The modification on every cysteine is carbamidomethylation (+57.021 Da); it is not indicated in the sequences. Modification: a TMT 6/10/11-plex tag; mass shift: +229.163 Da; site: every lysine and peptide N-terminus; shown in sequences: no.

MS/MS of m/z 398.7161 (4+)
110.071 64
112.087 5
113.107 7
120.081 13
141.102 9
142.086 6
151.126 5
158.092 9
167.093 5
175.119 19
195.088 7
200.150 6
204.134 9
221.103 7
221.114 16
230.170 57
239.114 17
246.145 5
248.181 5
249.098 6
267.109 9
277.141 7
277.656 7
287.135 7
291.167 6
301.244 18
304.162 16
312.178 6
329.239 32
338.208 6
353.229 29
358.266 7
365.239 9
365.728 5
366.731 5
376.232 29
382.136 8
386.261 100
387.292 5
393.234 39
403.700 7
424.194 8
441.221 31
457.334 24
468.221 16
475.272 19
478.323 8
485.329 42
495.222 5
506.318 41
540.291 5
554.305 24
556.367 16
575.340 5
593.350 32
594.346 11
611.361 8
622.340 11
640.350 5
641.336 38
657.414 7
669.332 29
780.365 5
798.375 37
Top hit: VGVATHEDIHRE
Certainty: confident, 99%
Next best: none
Modified residues: only the fixed ones
Elemental formula: C65[13C]4H111N20[15N]O22
Mass error: +2.2 ppm
Explained intensity: 58%
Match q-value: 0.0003
Taxon: Felis catus
Neutral mass: 1590.835 Da
What each peak is: immonium H (110.071), immonium R-NH3 (112.087), internal-TH-H2O (221.103), y3++ (221.114), cleaved tag (230.170), internal-TH (239.114), internal-HE-H2O (249.098), internal-HE (267.109), y4++ (277.656), y2-NH3 (287.135), a1 (301.244), y2 (304.162), b1 (329.239), a2 (358.266), internal-HED (382.136), b2 (386.261), y3-NH3 (424.194), y3 (441.221), a3 (457.334), y7++ (468.221), b3 (485.329), internal-HEDI (495.222), y4 (554.305), b4 (556.367), b5 (657.414), y5 (669.332), y6-H2O (780.365), y6 (798.375)

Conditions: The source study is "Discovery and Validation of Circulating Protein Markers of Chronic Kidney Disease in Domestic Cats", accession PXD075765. Sample species: Felis catus. Peptides were generated by digestion with trypsin. Spectra from Orbitrap Fusion Lumos.